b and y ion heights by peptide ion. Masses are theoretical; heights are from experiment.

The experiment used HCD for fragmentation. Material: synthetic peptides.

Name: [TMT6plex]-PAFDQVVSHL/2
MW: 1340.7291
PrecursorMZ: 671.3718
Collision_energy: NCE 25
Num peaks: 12
269.1608 77 y2
356.1928 82 y3
398.2601 3 b2
455.2613 21 y4
545.3285 4 b3
605.8245 100 b9++
660.3555 28 b4
682.3882 17 y6
788.4140 20 b5
887.4824 37 b6
986.5508 69 b7
1073.5829 63 b8

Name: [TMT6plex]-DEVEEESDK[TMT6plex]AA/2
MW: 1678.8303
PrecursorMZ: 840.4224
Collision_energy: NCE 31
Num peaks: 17
345.1971 32 b1
474.2397 38 b2
518.3500 100 y3
573.3082 29 b3
633.3769 6 y4
702.3508 32 b4
720.4089 24 y5
760.3801 63 b9++
795.8986 54 b10++
849.4515 20 y6
960.4359 24 b6
978.4941 18 y7
1047.4680 4 b7
1107.5367 26 y8
1162.4949 71 b8
1206.6051 19 y9
1335.6477 12 y10

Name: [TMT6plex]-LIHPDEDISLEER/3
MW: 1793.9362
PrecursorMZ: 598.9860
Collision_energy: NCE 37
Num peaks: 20
175.1190 25 y1
297.2023 11 b3++
304.1616 30 y2
343.2543 65 b1
403.2421 26 b5++
433.2041 6 y3
456.3383 100 b2
467.7634 7 b6++
525.2769 27 b7++
546.2882 7 y4
581.8189 2 b8++
593.3973 45 b3
601.7804 4 y10++
625.3349 2 b9++
633.3203 31 y5
746.4043 19 y6
861.4312 10 y7
990.4738 12 y8
1105.5007 14 y9
1202.5536 6 y10